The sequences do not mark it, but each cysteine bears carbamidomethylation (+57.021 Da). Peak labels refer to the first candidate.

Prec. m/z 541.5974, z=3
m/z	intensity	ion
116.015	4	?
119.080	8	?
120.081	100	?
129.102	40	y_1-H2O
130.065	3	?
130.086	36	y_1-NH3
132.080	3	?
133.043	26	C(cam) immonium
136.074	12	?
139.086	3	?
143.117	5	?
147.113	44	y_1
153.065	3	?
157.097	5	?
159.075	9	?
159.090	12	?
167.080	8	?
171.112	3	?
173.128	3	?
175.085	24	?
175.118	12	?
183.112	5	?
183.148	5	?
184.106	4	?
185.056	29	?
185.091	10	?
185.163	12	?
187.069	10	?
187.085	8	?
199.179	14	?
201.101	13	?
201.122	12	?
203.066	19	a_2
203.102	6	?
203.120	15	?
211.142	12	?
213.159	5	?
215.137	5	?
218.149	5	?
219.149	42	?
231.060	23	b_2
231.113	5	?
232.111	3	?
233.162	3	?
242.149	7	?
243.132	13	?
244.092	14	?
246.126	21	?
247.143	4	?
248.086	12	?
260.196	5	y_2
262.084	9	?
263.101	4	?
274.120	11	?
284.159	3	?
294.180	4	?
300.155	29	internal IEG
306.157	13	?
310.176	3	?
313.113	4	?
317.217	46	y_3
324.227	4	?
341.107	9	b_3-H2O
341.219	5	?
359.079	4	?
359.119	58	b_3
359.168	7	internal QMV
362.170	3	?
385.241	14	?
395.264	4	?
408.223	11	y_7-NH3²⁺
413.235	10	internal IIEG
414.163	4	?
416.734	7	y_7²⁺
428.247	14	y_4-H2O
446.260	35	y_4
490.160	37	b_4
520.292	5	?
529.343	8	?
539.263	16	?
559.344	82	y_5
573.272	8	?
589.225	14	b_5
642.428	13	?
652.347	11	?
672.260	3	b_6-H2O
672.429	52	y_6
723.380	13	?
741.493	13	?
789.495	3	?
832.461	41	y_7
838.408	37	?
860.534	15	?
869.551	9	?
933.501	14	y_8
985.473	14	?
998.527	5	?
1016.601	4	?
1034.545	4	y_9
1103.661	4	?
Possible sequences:
#1 DDQMVTTCIIEGIK (0.99)
Mods: only the fixed ones; Calculated mass: 1621.7691 Da

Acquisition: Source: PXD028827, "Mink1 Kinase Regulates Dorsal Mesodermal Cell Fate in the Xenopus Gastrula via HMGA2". The sample is from Xenopus tropicalis. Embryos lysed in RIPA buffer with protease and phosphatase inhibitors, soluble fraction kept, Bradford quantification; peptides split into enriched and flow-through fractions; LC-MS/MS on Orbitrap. Sample conditions: material: whole embryo lysate, soluble fraction; genotype: mink1 crispant; treatment: Cas9 with mink1 sgRNA injection; time: stage 11.5. Run on LTQ Orbitrap Elite.